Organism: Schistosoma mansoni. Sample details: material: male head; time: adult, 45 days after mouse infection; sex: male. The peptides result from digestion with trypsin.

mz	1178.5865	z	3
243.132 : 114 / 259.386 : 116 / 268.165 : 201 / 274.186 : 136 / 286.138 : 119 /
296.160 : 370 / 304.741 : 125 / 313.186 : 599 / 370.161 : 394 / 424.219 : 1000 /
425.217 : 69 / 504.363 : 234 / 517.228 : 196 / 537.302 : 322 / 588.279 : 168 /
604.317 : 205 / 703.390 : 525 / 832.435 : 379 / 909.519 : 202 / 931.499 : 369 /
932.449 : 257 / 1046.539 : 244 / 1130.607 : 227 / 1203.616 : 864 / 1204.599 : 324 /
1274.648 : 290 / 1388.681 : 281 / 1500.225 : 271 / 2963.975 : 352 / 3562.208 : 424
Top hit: (pyro)-QLAQIDGTLNTIDSHIEALENAGTNVEVLNAMR - fairly high, 90%
Intensity explained: 60%; Backbone bonds with an ion: 10 of 32; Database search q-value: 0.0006; Source protein: Snf7-related (G4VK88); Residues: 74-106; Protein's organism: Schistosoma mansoni
Assigned peaks:
ion	m/z
internal-IE	243.132
a3	268.165
internal-IDG	286.138
b3	296.160
internal-LAQ	313.186
b4	424.219
b5	537.302
y5	604.317
y6	703.390
y7	832.435
y8	931.499
y11	1203.616
y12	1274.648
y13	1388.681